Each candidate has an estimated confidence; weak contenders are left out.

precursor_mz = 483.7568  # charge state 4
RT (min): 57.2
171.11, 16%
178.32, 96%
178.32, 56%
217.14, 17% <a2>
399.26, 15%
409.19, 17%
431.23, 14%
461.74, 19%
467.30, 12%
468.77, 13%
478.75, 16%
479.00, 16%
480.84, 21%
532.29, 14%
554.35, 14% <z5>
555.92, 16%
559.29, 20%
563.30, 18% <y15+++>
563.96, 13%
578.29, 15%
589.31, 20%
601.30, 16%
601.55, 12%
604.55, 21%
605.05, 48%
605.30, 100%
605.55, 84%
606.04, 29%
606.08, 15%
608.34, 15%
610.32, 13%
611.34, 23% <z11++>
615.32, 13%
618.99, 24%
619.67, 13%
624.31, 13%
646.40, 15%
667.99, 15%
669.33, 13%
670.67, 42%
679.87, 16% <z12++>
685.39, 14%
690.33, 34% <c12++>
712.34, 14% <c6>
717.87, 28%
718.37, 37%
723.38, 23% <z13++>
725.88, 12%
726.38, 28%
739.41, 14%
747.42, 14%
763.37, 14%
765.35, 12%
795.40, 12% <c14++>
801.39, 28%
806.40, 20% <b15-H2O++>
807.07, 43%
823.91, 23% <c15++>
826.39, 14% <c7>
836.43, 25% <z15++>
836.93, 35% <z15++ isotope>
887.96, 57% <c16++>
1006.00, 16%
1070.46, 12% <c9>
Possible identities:
1. MLEPSHNDELPVIPGKR [99%]
Molecular formula: C84H138N24O26S
Calculated mass: 1930.9935 Da
Explained intensity: 23%
Backbone bonds with an ion: 10 of 16
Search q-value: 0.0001
Residues whose order the peaks leave open: M1-L2, E3-P4, D8-E9, L10-V12, I13-P14

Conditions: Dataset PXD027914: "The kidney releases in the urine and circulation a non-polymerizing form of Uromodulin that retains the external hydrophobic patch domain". Sample conditions: organism: Homo sapiens; method: Orbitrap Fusion Lumos, trypsin digest, EThcD. Proteolysis: trypsin. Fragment ions were generated by EThcD.